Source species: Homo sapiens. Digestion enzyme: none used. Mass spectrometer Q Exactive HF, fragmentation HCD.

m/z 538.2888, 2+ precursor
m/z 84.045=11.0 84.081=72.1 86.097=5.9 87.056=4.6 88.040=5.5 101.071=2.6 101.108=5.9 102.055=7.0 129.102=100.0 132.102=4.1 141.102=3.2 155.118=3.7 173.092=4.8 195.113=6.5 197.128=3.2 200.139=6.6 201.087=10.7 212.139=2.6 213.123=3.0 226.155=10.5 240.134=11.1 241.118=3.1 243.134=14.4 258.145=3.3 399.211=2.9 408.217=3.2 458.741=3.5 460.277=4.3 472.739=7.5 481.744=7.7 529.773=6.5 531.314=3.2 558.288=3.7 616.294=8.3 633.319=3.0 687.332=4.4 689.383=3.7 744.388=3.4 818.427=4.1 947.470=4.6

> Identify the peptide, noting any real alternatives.
1) KEESAAKAEL, 0.99

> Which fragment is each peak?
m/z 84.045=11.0 [Imm-E-H2O] 84.081=72.1 [Imm-K-NH3] 86.097=5.9 [Imm-L/I] 87.056=4.6 [unassigned] 88.040=5.5 [unassigned] 101.071=2.6 [unassigned] 101.108=5.9 [a1] 102.055=7.0 [Imm-E] 129.102=100.0 [unassigned] 132.102=4.1 [y1] 141.102=3.2 [unassigned] 155.118=3.7 [unassigned] 173.092=4.8 [unassigned] 195.113=6.5 [unassigned] 197.128=3.2 [unassigned] 200.139=6.6 [unassigned] 201.087=10.7 [unassigned] 212.139=2.6 [unassigned] 213.123=3.0 [unassigned] 226.155=10.5 [unassigned] 240.134=11.1 [b2-H2O] 241.118=3.1 [b2-NH3] 243.134=14.4 [y2-H2O] 258.145=3.3 [b2] 399.211=2.9 [b8-H2O 2+] 408.217=3.2 [b8 2+] 458.741=3.5 [unassigned] 460.277=4.3 [y4] 472.739=7.5 [b9 2+] 481.744=7.7 [unassigned] 529.773=6.5 [parent-NH3 2+] 531.314=3.2 [y5] 558.288=3.7 [unassigned] 616.294=8.3 [b6] 633.319=3.0 [unassigned] 687.332=4.4 [unassigned] 689.383=3.7 [y7] 744.388=3.4 [b7] 818.427=4.1 [y8] 947.470=4.6 [y9]

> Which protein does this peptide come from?
Pericentrin (PCNT, O95613), residues 1317 to 1326.

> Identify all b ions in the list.
b2, b6, b7, b8 and b9.